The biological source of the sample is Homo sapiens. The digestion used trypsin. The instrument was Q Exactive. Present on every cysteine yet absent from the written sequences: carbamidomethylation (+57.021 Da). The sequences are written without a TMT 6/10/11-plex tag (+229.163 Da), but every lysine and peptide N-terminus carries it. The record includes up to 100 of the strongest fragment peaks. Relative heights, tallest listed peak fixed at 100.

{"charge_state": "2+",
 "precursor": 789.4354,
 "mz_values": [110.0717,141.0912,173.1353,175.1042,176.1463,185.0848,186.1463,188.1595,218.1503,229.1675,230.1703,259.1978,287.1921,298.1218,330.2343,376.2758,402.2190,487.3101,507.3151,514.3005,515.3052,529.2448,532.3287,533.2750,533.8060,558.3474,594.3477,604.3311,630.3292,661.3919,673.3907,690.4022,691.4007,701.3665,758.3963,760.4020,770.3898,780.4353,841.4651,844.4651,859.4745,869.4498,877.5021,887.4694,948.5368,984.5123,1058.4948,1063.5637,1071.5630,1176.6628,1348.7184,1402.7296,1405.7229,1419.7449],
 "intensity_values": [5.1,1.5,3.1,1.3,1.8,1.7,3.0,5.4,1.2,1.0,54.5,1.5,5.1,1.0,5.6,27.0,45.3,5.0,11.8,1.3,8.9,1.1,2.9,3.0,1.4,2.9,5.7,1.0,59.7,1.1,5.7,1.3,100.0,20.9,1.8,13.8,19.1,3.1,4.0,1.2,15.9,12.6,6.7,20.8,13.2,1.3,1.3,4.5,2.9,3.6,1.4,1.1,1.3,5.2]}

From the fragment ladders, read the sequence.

Precursor neutral mass is 1576.856 Da (m/z 789.4354, charge state 2+).

Starting from water plus a proton (19.018), the y series reads from the C-terminus:
y1 376.2758: +357.2580 = K(+229.16)
y2 507.3151: +131.0393 = M
y3 594.3477: +87.0326 = S
y4 691.4007: +97.0530 = P
y6 877.5021: +186.1014 = a gap that may be S + V (this step gives no order)
y7 948.5368: +71.0347 = A
y8 1063.5637: +115.0269 = D
Step from the last y ion to MH+: 514.30 = a gap that may be E + R, or V + W, after taking off the terminal +229.16 (this step gives no order)

The b series goes from the N-terminus, and its starting value is a proton (1.007):
b1 287.1921: +286.1848 = G with the terminal +229.16
b2 402.2190: +115.0269 = D
b3 515.3052: +113.0862 = L/I
b4 630.3292: +115.0240 = D
b5 701.3665: +71.0373 = A
b7 887.4694: +186.1029 = a gap that may be S + V (this step gives no order)
b8 984.5123: +97.0429 = P
b9 1071.5630: +87.0507 = S
Gap between the last b ion and the whole peptide (MH+, less water): 488.29 = a gap that may be K(+229.16) + M (this step gives no order)

These steps get as far as GDLDA(186.1029 Da)PSMK, leaving the gaps open. Mass does not tell L from I, so L stands for either.

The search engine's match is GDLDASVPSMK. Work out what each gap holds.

SV weighs 186.100, for the gap of 186.1029.
Peptide mass: 1576.854 Da (calculated).

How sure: 99%
Labelled peaks: 376.2758 (y1) | 507.3151 (y2) | 594.3477 (y3) | 691.4007 (y4) | 877.5021 (y6) | 948.5368 (y7) | 1063.5637 (y8) | 287.1921 (b1) | 402.2190 (b2) | 515.3052 (b3) | 630.3292 (b4) | 701.3665 (b5) | 887.4694 (b7) | 984.5123 (b8) | 1071.5630 (b9) | 673.3907 (y4-H2O) | 770.3898 (b6-H2O) | 869.4498 (b7-H2O) | 259.1978 (a1) | 487.3101 (a3) | 859.4745 (a7) | 780.4353 (precursor-H2O^2) | 230.1703 (tag ion)